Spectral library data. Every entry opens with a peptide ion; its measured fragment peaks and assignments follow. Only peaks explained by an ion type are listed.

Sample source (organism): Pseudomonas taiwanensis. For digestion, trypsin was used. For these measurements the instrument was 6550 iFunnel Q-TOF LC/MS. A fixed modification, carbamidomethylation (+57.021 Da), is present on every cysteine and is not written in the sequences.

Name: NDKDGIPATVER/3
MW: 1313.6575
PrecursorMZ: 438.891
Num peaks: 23
70.067 100 imm P
72.080 16 imm V
74.059 9 imm T
86.096 76 imm L/I
88.040 6 imm D
141.102 11 internal PA-CO
169.096 18 internal PA
175.118 8 y1
211.144 5 internal IP
230.075 6 b2
304.161 14 y2
327.679 11 y6-H2O 2+
336.687 68 y6 2+
403.231 6 y3
414.234 8 internal KDGI
504.277 45 y4
513.194 5 b5-NH3
530.221 20 b5
557.306 5 y5-H2O
575.313 25 y5
643.304 24 b6
654.359 6 y6-H2O
672.365 31 y6
Estimated confidence: secure, 99%

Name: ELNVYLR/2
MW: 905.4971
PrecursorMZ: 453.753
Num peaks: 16
72.080 16 imm V
84.043 5 imm E-H2O
86.096 100 imm L/I
87.055 6 imm N
102.055 8 a1
136.076 7 imm Y
175.120 30 y1
215.138 37 a2
225.123 5 b2-H2O
288.202 30 y2
332.686 5 y5 2+
339.167 12 b3-H2O
451.265 62 y3
456.244 19 b4
550.339 16 y4
664.379 45 y5
Estimated confidence: secure, 99%

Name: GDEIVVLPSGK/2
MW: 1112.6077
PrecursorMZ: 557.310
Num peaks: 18
70.065 33 imm P
72.079 13 imm V
86.096 74 imm L/I
88.039 23 imm D
102.055 46 imm E
129.102 14 y1-H2O
145.060 30 a2
204.134 21 y2
302.098 100 b3
387.185 18 a4
388.217 76 y4
415.182 26 b4
501.304 49 y5
514.252 21 b5
600.372 55 y6
613.313 10 b6
699.441 72 y7
812.525 13 y8
Estimated confidence: secure, 99%

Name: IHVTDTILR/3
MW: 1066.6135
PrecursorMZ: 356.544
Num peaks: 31
72.081 8 imm V
74.059 29 imm T
86.096 88 imm L/I
88.039 7 imm D
110.072 4 imm H
175.118 27 y1
197.128 3 internal TI-H2O
209.139 4 internal HV-CO
215.140 3 internal TI
223.156 4 a2
237.135 3 internal HV
251.149 18 b2
251.671 4 y4 2+
271.175 3 y2-NH3
283.648 4 b5 2+
288.202 100 y2
320.173 4 internal HVT-H2O
325.171 6 b6-H2O 2+
334.172 4 b6 2+
338.180 7 internal HVT
350.216 5 b3
350.544 3 precursor-H2O 3+
359.709 16 y6 2+
401.286 24 y3
433.257 3 b4-H2O
451.263 5 b4
502.332 9 y4
566.294 11 b5
599.343 4 y5-H2O
649.327 5 b6-H2O
667.340 22 b6
Estimated confidence: secure, 99%